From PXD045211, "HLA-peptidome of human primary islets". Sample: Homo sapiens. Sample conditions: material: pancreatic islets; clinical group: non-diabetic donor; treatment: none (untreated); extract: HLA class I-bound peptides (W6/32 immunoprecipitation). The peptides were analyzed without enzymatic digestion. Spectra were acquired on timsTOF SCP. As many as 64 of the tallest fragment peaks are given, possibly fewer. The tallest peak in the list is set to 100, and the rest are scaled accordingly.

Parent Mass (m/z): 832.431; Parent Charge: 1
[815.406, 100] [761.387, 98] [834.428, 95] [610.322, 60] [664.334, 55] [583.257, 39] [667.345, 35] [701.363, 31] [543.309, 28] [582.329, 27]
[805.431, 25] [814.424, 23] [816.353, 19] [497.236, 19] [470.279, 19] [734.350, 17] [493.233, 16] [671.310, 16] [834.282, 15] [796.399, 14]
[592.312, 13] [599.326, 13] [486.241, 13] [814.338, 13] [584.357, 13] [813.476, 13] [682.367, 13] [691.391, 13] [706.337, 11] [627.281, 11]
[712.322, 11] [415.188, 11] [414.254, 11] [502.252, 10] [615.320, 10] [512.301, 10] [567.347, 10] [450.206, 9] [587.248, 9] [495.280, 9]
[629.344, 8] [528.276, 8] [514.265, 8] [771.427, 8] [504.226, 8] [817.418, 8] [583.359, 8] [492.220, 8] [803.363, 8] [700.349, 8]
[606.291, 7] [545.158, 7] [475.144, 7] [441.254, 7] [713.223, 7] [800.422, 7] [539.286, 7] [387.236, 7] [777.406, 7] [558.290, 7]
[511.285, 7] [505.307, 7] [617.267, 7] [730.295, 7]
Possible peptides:
1. APPSSGLGF (very strong, 99%)
Modifications: none
Formula: C38H57N9O12
Monoisotopic mass: 831.4127 Da
Explained intensity: 27%
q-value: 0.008
Order not fixed by the main ion series: P3-G6
Annotation: b6 at 497.236 | internal-PPSSGL at 539.286 | a7 at 582.329 | b7-18 at 592.312 | b7 at 610.322 | y7 at 664.334 | b8 at 667.345 | y8 at 761.387